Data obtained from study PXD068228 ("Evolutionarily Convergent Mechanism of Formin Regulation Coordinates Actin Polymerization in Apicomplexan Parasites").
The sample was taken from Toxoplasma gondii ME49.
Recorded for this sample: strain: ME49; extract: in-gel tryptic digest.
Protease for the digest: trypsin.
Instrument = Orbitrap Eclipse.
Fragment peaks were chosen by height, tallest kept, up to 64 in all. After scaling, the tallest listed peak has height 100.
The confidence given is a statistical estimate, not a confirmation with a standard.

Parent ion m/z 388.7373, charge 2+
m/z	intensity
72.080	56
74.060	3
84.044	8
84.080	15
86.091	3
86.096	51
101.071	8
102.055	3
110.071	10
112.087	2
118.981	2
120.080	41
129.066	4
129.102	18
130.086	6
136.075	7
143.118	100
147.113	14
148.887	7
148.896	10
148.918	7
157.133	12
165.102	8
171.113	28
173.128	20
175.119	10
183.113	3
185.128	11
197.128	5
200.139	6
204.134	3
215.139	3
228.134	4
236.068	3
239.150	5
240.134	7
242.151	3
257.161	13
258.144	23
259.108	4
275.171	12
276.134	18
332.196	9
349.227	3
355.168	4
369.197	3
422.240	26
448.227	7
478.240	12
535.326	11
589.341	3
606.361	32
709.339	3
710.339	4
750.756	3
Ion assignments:
- y1 +K, 147.11
- y2 +Q, 275.17
- y3 +F, 422.24
- y4 +L, 535.33
- y5 +A, 606.36
- b2 +AV, 171.11
- b3 +A, 242.15
- y1-H2O, 129.10
- y1-NH3, 130.09
- y2-H2O, 257.16
- y2-NH3, 258.14
- a2, 143.12
- int AL-CO, 157.13
- int AL, 185.13
- int FQ, 276.13
- int ALF, 332.20
- Imm-V, 72.08
- Imm-Q-NH3, 84.04
- Imm-K-NH3, 84.08
- Imm-L/I, 86.10
- Imm-Q, 101.07
- Imm-F, 120.08
Suggested sequence: AVALFQK [99%]
PTMs: none
Theoretical neutral mass: 775.4592 Da
Mass error: +1.1 ppm
Bond coverage: 5 of 6
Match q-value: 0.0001
Observed mass: 775.460 Da